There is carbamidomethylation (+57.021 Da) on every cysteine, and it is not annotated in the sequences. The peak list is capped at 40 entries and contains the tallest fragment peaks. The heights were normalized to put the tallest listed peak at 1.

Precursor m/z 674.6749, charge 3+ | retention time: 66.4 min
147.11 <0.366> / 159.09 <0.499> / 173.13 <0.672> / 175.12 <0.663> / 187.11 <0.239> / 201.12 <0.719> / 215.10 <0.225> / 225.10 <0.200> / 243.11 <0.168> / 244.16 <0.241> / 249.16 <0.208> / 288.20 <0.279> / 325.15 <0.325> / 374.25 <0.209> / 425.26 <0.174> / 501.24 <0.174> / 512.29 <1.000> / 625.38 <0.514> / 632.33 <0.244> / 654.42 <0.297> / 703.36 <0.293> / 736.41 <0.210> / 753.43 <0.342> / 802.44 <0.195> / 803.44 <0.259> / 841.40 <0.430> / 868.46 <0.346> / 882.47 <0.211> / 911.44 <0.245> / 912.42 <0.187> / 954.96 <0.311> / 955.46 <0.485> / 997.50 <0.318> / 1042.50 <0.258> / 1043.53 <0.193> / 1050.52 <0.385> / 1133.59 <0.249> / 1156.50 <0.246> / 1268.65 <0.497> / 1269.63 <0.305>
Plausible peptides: no confident match
Neutral mass: 2021.003 Da

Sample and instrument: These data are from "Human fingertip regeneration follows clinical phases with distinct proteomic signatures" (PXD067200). Sampled organism(s): Homo sapiens. Sample conditions: material: wound fluid; clinical group: fingertip amputation wound; treatment: silicone finger cap. Proteins were subjected to digestion with trypsin. The instrument used was Q Exactive HF.